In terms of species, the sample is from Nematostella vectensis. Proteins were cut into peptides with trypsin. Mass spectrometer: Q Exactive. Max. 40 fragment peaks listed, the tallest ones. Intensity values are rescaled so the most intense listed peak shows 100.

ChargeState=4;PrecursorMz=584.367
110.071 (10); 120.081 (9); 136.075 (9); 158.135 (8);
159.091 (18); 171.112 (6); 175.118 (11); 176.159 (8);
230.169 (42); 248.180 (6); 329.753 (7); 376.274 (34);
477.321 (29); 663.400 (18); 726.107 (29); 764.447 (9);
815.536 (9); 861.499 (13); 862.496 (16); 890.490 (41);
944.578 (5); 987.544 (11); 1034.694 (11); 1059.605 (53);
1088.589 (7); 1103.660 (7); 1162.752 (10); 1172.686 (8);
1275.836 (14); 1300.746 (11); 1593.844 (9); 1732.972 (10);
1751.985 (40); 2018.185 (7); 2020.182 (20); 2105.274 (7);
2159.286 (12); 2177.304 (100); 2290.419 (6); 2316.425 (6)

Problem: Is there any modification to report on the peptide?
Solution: Yes. Modification entry: a TMT 6/10/11-plex tag on the N-terminus, a TMT 6/10/11-plex tag on K1, a TMT 6/10/11-plex tag on K11 and a TMT 6/10/11-plex tag on K12.

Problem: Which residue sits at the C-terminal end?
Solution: It is lysine (K).

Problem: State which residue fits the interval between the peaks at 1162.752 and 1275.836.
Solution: The spacing comes out at 113.084. That corresponds to leucine or isoleucine (L/I), residue mass 113.084.

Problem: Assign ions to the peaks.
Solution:
y1+: 376.274
y5+: 1034.694
y6+: 1162.752
y7+: 1275.836
b3+: 815.536
b4+: 944.578
b5+: 1059.605
b6+: 1172.686
b7+: 1300.746
cleaved tag: 230.169

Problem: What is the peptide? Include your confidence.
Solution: [TMT6plex]-K[TMT6plex]VEEDIQSTLK[TMT6plex]K[TMT6plex] [99%]

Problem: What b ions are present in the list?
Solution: b3, b4, b5, b6 and b7.